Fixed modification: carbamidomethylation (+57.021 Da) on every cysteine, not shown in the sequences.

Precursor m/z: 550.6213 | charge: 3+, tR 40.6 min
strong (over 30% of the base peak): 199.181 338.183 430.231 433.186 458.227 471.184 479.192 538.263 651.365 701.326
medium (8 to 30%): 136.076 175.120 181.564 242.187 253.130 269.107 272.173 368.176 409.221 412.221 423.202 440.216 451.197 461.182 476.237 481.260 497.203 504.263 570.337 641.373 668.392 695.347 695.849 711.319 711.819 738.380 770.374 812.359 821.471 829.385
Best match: MHVLK(+42.01)K(+42.01)QYEAYR (probable, 90%)
Mods: acetylation on K5 and acetylation on K6; Chemical formula: C75H116N20O20S; Theoretical neutral mass: 1648.8395 Da; Share of listed intensity explained: 37%; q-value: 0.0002; Taxon: Saccharomyces cerevisiae; Residues the ladder does not order: M1-H2
Ions assigned:
| m/z | ion |
|---|---|
| 136.076 | immonium Y |
| 175.120 | y1 |
| 269.107 | b2 |
| 338.183 | y2 |
| 368.176 | b3 |
| 409.221 | y3 |
| 481.260 | b4 |
| 538.263 | y4 |
| 651.365 | b5 |
| 701.326 | y5 |
| 738.380 | b11++ |
| 812.359 | y6-NH3 |
| 821.471 | b6 |
| 829.385 | y6 |

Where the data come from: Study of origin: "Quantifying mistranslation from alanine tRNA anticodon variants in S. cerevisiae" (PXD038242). This one is from Saccharomyces cerevisiae. Recorded for this sample: material: cells; medium: medium lacking leucine and uracil. Proteins were digested with trypsin. Which instrument and fragmentation? Orbitrap Eclipse and HCD.